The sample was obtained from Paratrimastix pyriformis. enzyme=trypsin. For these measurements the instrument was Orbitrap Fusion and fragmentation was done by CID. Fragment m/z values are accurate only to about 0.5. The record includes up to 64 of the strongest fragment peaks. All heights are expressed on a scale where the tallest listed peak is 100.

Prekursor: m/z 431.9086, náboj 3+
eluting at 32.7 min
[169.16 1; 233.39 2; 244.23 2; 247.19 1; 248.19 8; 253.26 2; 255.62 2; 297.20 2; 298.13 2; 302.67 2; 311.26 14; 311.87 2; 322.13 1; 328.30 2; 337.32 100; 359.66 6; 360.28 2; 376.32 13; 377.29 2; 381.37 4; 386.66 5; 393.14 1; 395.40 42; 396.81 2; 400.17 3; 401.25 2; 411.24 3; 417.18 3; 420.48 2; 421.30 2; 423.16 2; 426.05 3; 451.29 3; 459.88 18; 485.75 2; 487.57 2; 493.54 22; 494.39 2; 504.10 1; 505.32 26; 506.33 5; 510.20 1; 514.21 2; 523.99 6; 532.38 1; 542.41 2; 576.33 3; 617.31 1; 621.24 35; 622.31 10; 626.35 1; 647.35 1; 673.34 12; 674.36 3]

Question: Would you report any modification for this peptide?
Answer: Yes, namely a TMT 6/10/11-plex tag on K9.

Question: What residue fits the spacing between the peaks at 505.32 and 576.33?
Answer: Measured gap 71.01 versus residue mass 71.04: a match to alanine (A).

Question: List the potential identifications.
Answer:
1) NHQLQPAEK[TMT6plex], very high, 98%

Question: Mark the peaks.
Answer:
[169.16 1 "unassigned"; 233.39 2 "unassigned"; 244.23 2 "unassigned"; 247.19 1 "unassigned"; 248.19 8 "unassigned"; 253.26 2 "unassigned"; 255.62 2 "unassigned"; 297.20 2 "unassigned"; 298.13 2 "unassigned"; 302.67 2 "unassigned"; 311.26 14 "b5++"; 311.87 2 "unassigned"; 322.13 1 "unassigned"; 328.30 2 "unassigned"; 337.32 100 "y4++"; 359.66 6 "b6++"; 360.28 2 "unassigned"; 376.32 13 "y1+"; 377.29 2 "y1+ iso1"; 381.37 4 "unassigned"; 386.66 5 "unassigned"; 393.14 1 "unassigned"; 395.40 42 "b7++"; 396.81 2 "unassigned"; 400.17 3 "unassigned"; 401.25 2 "unassigned"; 411.24 3 "unassigned"; 417.18 3 "unassigned"; 420.48 2 "unassigned"; 421.30 2 "unassigned"; 423.16 2 "unassigned"; 426.05 3 "parent-H2O+++"; 451.29 3 "unassigned"; 459.88 18 "b8++"; 485.75 2 "unassigned"; 487.57 2 "unassigned"; 493.54 22 "unassigned"; 494.39 2 "unassigned"; 504.10 1 "unassigned"; 505.32 26 "y2+"; 506.33 5 "y2+ iso1"; 510.20 1 "unassigned"; 514.21 2 "unassigned"; 523.99 6 "unassigned"; 532.38 1 "unassigned"; 542.41 2 "unassigned"; 576.33 3 "y3+"; 617.31 1 "unassigned"; 621.24 35 "b5+"; 622.31 10 "b5+ iso1"; 626.35 1 "unassigned"; 647.35 1 "unassigned"; 673.34 12 "y4+"; 674.36 3 "y4+ iso1"]

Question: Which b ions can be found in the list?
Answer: b5, b6, b7 and b8.

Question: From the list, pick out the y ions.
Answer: y1, y2, y3 and y4.